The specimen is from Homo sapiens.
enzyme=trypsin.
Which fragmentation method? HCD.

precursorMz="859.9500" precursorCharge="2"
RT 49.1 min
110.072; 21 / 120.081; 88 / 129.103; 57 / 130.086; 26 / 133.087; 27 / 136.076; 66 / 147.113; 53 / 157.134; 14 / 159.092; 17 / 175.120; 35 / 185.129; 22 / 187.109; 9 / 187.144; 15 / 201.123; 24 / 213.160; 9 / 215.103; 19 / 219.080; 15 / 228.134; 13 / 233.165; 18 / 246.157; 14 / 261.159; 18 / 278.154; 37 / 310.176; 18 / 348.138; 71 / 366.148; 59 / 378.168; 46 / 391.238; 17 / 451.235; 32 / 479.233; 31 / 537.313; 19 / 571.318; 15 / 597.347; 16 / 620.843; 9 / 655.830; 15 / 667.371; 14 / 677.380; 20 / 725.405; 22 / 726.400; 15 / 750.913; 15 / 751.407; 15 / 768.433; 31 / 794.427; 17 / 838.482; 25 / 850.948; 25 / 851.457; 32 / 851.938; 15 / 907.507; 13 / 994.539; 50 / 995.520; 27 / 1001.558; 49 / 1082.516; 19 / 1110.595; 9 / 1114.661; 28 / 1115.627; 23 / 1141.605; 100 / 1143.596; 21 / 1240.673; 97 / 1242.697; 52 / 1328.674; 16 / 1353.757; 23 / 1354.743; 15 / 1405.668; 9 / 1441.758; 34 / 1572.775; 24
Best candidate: MSFIVFSTRGTTLMK
Estimated confidence: 99%
Could also be: -
Chemical formula: C77H127N19O21S2
Precursor mass error: -2.4 ppm
Share of listed intensity explained: 56%
Bond coverage: 10 of 14
Source protein: Anthrax toxin receptor 1 (ANTXR1, Q9H6X2)
Protein positions: 80-94
Organism: Homo sapiens
Measured neutral mass: 1717.885 Da
Order taken from the database: T8-T12
Assignments:
1141.605  y10
1240.673  y11
120.081  imm F
348.138  b3-H2O
366.148  b3
129.103  y1-H2O
147.113  y1
994.539  y9
278.154  y2
1441.758  b13
451.235  a4
851.457  prec-H2O^2 M+1
479.233  b4
130.086  y1-NH3
850.948  prec-H2O^2
1572.775  b14
1353.757  y12
677.380  y12^2
261.159  int FI
233.165  int FI-CO
391.238  y3
794.427  y14^2
1328.674  b12
655.830  b12-H2O^2
219.080  b2
750.913  y13^2
907.507  y8
620.843  y11^2
213.160  int IV